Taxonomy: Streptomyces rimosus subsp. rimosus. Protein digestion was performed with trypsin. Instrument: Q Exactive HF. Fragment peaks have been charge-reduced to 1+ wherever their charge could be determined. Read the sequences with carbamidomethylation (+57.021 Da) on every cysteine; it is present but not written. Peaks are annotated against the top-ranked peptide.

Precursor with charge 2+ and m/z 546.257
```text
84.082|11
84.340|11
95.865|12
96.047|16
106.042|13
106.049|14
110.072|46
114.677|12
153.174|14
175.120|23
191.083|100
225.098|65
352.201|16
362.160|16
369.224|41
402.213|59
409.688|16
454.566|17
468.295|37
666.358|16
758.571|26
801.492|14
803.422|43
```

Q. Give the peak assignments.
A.
175.120  y1
369.224  y3
468.295  y4
225.098  b2
362.160  b3
352.201  y3-NH3
666.358  y6-CH4SO
803.422  y7-CH4SO
110.072  Imm-H

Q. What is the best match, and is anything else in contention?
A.
* SHHM(ox)DVPPR	very high

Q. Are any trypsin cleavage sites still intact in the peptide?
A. No, none.